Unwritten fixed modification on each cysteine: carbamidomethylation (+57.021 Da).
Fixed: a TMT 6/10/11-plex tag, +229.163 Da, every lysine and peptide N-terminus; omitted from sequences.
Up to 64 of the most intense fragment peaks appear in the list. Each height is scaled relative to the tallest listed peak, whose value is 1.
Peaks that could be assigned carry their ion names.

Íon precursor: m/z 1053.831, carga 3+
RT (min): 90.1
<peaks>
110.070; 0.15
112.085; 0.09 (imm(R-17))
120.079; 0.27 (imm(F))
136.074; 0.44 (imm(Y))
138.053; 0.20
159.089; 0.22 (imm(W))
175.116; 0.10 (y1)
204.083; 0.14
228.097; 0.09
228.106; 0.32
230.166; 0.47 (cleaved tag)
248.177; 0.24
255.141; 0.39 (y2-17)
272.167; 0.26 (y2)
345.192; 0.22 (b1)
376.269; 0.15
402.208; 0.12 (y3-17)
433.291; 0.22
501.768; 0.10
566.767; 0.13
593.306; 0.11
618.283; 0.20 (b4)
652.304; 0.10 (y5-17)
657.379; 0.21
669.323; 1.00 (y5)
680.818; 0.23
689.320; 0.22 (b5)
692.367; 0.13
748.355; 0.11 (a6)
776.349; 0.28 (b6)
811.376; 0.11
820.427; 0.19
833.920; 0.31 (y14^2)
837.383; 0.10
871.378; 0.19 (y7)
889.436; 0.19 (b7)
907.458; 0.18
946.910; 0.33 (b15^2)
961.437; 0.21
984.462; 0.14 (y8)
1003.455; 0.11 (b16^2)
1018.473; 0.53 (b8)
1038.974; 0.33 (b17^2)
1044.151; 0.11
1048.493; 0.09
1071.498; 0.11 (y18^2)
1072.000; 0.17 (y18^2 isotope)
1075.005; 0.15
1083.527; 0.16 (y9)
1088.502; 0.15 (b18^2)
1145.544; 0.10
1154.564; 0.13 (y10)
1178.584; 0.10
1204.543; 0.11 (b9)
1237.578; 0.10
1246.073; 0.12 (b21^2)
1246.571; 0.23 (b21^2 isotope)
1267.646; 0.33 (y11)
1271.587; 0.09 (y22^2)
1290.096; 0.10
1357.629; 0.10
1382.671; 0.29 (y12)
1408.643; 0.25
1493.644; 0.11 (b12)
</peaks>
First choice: DGSEASLEWSSDRQDIAVISDSYFPR
How sure: 0.99
Modifications: only the fixed ones | Explained intensity: 67% | Backbone bonds with an ion: 17 of 25 | Protein: Laminin subunit gamma-1 (Lamc1, P02468)

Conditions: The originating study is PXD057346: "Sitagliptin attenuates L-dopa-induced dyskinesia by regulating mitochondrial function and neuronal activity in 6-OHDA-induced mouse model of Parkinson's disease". Sample origin: Mus musculus. Recorded for this sample: run type: fraction series; material: striatum; mixed conditions: vehicle + L-dopa and sitagliptin + L-dopa; fraction: fraction 09. The protein sample was treated with trypsin for digestion. Mass spectrometer Orbitrap Exploris 240, fragmentation HCD.